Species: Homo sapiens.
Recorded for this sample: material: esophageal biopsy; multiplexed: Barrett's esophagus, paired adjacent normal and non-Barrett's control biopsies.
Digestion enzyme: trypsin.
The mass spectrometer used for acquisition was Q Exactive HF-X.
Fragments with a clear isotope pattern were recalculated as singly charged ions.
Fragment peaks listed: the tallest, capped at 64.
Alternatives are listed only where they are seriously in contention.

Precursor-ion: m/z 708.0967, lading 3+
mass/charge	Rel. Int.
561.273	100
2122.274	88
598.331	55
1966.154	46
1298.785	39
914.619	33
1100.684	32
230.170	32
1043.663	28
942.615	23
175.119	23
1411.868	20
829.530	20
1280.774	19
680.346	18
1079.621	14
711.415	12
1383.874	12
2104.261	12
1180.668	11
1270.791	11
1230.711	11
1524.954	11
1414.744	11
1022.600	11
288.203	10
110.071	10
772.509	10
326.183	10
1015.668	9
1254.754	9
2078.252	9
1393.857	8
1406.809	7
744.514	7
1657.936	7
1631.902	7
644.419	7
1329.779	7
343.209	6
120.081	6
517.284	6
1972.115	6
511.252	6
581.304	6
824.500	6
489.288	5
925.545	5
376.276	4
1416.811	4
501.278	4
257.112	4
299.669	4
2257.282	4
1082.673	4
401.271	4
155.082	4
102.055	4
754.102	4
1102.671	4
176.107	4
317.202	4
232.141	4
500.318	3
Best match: [+229.1629]-K[+229.1629]GQGLTGPTLLPGTPAR (99%)
Molecular formula: C89[13C]8H166N24[15N]2O26
Precursor mass error: +0.3 ppm
Bond coverage: 12 of 16
Neutral mass: 2121.268 Da
Stretches of unproven order: K1-Q3, G13-T14, P15-A16
Assignments:
  155.08 int GP
  175.12 y1
  230.17 whole tag
  299.67 y6++
  326.18 y3-NH3
  343.21 y3
  501.28 y5
  581.30 y6-NH3
  598.33 y6
  711.42 y7
  744.51 a3
  772.51 b3
  824.50 y8
  829.53 b4
  914.62 a5
  925.55 y9
  942.62 b5
  1015.67 a6
  1022.60 y10
  1043.66 b6
  1079.62 y11
  1082.67 b7-H2O
  1100.68 b7
  1180.67 y12
  1270.79 a9
  1280.77 b9-H2O
  1298.79 b9
  1383.87 a10
  1393.86 b10-H2O
  1411.87 b10
  1524.95 b11
  2122.27 prec